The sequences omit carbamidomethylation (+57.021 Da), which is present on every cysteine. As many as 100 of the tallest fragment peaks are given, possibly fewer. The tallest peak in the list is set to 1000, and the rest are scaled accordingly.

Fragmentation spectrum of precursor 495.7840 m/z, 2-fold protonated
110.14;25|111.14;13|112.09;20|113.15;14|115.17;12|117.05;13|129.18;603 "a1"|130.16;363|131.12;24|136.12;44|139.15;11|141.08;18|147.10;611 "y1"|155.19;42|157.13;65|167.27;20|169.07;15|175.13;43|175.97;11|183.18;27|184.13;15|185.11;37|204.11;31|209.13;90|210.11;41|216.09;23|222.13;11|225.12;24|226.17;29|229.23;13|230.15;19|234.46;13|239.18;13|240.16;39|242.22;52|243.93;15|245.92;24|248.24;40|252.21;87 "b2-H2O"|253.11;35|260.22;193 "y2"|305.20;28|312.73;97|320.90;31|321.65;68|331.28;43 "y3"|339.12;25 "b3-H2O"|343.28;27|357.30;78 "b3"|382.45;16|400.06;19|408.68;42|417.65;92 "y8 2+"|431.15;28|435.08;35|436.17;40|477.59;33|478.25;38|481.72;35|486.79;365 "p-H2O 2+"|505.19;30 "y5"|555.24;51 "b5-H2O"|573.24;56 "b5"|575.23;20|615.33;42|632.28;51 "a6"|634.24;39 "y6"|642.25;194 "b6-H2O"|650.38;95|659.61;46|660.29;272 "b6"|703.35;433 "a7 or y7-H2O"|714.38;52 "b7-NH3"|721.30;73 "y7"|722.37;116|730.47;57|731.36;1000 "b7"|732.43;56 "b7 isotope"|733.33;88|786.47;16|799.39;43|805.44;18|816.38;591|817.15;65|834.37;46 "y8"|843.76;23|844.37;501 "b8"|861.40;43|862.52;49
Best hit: RLSESSALK - 99%
Formula: C41H75N13O15
Calculated mass: 989.5506 Da
Precursor error: +2.9 ppm
Share of listed intensity explained: 61%
Measured neutral mass: 989.553 Da
Order not shown by the fragments: none

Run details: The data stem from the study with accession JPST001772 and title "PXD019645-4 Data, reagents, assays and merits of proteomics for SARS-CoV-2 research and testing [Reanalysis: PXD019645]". Peptides were produced with trypsin as the protease. Analysis was carried out on Orbitrap Fusion Lumos. The fragment scans are low resolution (about ±0.5 m/z).